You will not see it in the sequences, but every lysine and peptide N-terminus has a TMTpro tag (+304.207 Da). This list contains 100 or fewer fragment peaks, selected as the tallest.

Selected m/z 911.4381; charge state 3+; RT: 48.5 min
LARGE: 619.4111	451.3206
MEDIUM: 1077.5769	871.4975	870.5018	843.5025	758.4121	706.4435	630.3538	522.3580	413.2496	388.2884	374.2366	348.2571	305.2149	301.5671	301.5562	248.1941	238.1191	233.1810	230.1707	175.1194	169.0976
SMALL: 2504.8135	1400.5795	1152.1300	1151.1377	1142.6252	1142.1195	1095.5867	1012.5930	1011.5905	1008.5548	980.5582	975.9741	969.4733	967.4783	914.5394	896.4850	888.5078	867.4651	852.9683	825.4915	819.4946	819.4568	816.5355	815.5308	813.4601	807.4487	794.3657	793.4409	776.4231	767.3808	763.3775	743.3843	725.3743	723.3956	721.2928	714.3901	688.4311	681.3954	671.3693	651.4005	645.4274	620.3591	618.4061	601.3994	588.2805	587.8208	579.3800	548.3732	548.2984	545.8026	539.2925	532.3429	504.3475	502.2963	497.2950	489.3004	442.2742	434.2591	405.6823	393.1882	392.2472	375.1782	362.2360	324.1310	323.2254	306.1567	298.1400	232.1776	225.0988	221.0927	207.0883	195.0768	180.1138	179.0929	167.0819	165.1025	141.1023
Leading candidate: S[Phospho]QQQLHS[Phospho]PALS[Phospho]PAHSPAK [55%]
Measured neutral mass: 2731.292 Da
Annotated peaks: 619.41: y(3)+, 451.32: y(1)+, 706.44: y(4)+, 305.21: tag ion, 871.50: b(5)-H3PO4+, 522.36: y(2)+, 758.41: b(4)-H3PO4+, 843.50: y(5)+, 413.25: y(5)-H2O++, 630.35: b(3)-H3PO4+, 1008.55: b(6)-H3PO4+, 688.43: y(4)-H2O+, 504.35: y(2)-H2O+, 681.40: y(11)-H3PO4++, 502.30: b(2)-H3PO4+, 825.49: y(5)-H2O+, 497.30: y(7)-H2O++, 393.19: internal PAHS, 1012.59: y(7)+ M+1, 1011.59: y(7)+, 588.28: b(7)-H3PO4++, 306.16: internal PAH, 914.54: y(6)+, 601.40: y(3)-H2O+, 969.47: b(5)+

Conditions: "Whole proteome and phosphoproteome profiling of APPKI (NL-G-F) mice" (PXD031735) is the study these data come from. Species: Mus musculus. Protease for the digest: trypsin. Setup: Q Exactive HF, HCD.